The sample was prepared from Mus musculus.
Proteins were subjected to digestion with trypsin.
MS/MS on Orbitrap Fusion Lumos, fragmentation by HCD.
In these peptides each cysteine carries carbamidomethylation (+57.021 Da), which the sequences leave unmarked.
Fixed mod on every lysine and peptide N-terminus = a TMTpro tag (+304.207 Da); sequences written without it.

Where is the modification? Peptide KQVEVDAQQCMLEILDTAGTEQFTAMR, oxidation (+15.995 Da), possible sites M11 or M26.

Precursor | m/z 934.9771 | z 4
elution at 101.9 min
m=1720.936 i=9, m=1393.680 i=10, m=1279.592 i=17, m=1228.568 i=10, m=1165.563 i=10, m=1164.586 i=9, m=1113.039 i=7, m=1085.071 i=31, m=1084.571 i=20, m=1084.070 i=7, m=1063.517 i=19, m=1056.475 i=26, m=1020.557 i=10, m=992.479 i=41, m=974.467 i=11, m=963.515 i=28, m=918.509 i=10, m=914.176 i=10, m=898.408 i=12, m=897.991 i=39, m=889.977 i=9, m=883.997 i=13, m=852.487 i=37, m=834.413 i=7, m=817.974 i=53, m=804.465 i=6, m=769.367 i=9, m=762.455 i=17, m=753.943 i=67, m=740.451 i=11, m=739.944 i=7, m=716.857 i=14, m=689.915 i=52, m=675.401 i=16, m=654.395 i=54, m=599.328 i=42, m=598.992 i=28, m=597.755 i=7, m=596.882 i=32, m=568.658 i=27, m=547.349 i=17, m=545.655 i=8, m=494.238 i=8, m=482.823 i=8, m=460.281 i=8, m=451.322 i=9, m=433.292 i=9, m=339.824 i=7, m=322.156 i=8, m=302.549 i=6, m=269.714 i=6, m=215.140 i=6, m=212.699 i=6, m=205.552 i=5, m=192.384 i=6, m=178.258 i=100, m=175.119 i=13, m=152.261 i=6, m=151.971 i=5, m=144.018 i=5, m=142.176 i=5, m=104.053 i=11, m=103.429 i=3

Fits M26, not M11: b11++ at 963.515, y9 at 1056.475 and b13++ at 1084.571. M26 is the site: KQVEVDAQQCMLEILDTAGTEQFTAM(ox)R.

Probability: 0.99
Marked peaks:
imm M 104.053
y1 175.119
y2 322.156
b2++ 433.292
b3++ 482.823
y4 494.238
b4++ 547.349
b5++ 596.882
b6++ 654.395
b7++ 689.915
b8++ 753.943
y6 769.367
b9++ 817.974
y7-CH4SO 834.413
b10++ 897.991
y7 898.408
b11++ 963.515
y9-CH4SO 992.479
y9 1056.475
y10-CH4SO 1063.517
b13++ 1084.571
b13++ M+1 1085.071
y11 1228.568
y12-CH4SO 1279.592